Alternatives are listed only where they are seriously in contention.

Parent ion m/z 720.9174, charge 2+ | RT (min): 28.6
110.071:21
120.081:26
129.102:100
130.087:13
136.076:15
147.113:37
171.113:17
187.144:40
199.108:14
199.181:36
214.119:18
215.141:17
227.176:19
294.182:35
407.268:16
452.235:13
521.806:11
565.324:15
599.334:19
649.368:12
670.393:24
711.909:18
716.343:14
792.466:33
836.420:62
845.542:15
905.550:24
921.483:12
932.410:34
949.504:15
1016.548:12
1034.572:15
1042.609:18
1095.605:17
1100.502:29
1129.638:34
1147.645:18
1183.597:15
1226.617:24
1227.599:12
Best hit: TPISHLGNTILFK
Certainty: secure
Modifications: none
Explained intensity: 69%
Backbone bonds with an ion: 10 of 12
Source protein: Conserved archaeal protein (MMP0072, Q6M145)
Precursor neutral mass: 1439.820 Da
Peak labels: imm. H (110.071); imm. F (120.081); y1-H2O (129.102); y1-NH3 (130.087); y1 (147.113); a2 (171.113); int TI-CO (187.144); b2 (199.108); int IL-CO (199.181); int TI (215.141); int IL (227.176); y2 (294.182); y3 (407.268); b9-H2O++ (452.235); y9++ (521.806); y10++ (565.324); b6 (649.368); y12++ (670.393); precursor-H2O++ (711.909); y7 (792.466); y8 (905.550); b9 (921.483); b10-H2O (1016.548); b10 (1034.572); y9 (1042.609); y10 (1129.638); b11 (1147.645)

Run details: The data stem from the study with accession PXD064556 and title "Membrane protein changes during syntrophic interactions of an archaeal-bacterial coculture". The study's record names Nitratidesulfovibrio vulgaris str. Hildenborough and Methanococcus maripaludis S2. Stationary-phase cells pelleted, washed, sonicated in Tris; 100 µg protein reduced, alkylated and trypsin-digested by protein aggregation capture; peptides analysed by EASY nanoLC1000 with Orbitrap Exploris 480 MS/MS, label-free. Experimental condition: treatment: monoculture; material: whole cells; medium: CCMA medium, anaerobic, 37 °C; time: stationary phase. The protease here was trypsin. Run on Orbitrap Exploris 480, fragmented with HCD.